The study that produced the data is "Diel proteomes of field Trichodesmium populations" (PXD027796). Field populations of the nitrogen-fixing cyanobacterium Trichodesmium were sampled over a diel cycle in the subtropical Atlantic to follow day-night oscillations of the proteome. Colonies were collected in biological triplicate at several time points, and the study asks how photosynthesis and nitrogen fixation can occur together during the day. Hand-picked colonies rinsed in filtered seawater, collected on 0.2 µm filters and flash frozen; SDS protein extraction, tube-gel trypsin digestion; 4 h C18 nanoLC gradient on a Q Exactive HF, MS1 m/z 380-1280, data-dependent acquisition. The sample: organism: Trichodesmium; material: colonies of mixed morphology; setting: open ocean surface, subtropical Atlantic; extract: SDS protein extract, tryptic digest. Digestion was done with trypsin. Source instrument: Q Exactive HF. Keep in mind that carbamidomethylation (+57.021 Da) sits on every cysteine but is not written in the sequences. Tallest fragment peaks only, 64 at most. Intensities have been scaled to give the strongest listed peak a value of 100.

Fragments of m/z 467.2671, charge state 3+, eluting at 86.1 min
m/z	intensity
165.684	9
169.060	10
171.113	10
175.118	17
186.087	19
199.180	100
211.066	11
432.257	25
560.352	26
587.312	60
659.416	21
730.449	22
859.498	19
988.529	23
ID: LIGQEEAVKAVSR (99%)
Modifications: none | Monoisotopic mass: 1398.7831 Da | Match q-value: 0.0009 | Neutral mass: 1398.779 Da | Order not fixed by the main ion series: G3-Q4, A10-S12
Ion assignments: internal IG at 171.11 | y1 at 175.12 | internal GQ at 186.09 | a2 at 199.18 | y4 at 432.26 | y5 at 560.35 | y11(2+) at 587.31 | y6 at 659.42 | y7 at 730.45 | y8 at 859.50 | y9 at 988.53